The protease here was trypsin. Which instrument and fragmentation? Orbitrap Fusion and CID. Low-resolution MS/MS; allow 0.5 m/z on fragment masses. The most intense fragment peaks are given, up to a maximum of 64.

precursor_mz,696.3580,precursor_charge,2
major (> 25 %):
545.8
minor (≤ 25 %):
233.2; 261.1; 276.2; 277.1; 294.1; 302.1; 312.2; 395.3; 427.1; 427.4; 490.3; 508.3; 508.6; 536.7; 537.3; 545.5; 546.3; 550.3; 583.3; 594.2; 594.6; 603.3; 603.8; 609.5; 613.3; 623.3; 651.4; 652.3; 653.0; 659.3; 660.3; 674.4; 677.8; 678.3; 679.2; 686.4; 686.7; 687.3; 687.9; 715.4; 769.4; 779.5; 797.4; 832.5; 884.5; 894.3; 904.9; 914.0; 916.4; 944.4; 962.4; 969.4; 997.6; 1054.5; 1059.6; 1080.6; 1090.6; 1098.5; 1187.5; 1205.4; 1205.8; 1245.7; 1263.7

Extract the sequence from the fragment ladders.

The precursor is at m/z 696.3580, its charge is 2+, and its neutral mass is 1390.701 Da.

y ladder as read from the C-terminus, with water plus a proton (19.018) as the base:
y2 294.1: +275.1 = a gap that fits C(+57.02) + D, or F + K/Q, or K/Q + M(+15.99) (order open)
y3 395.3: +101.2 = T
y4 508.3: +113.0 = L/I
y5 623.3: +115.0 = D
y6 779.5: +156.2 = R
y7 894.3: +114.8 = D
y9 1090.6: +196.3 = a gap that fits P + V (order open)
y10 1205.8: +115.2 = D
Step from the last y ion to MH+: 185.9 = a gap that fits W, or A + D, or E + G, or S + V (order open)

b ions read from the N-terminal end; the starting point is a proton (1.007):
b? 302.1: +301.1 = a gap that fits D + W (order open)
b? 613.3: +311.2 = a stretch that the mass alone does not identify
b? 769.4: +156.1 = R
b? 884.5: +115.1 = D
b? 997.6: +113.1 = L/I
b? 1098.5: +100.9 = T
b? 1245.7: +147.2 = F
Difference between MH+ less water and the last b ion: 128.0 = K/Q

Combined: <185.9>D<196.3>DRDLTF(K/Q). These steps give only the mass of each gap. Leu and Ile weigh the same, so both are written L.

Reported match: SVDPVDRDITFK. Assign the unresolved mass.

Gap 185.9 -> SV (186.100)
Gap 196.3 -> PV (196.121)
Peptide mass: 1390.709 Da (calculated).

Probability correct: 0.99
Peak labels:
y(9)++ 545.8
parent-H2O++ 687.3
b(8) 884.5
y(4) 508.3
y(6) 779.5
b(11) 1245.7
b(10) 1098.5
y(10)++ 603.3
b(9) 997.6
y(3) 395.3
y(9) 1090.6
y(2) 294.1
b(6) 613.3
b(10)-H2O 1080.6
y(7) 894.3
a(9) 969.4
b(3) 302.1
y(10) 1205.8
y(5) 623.3
b(7) 769.4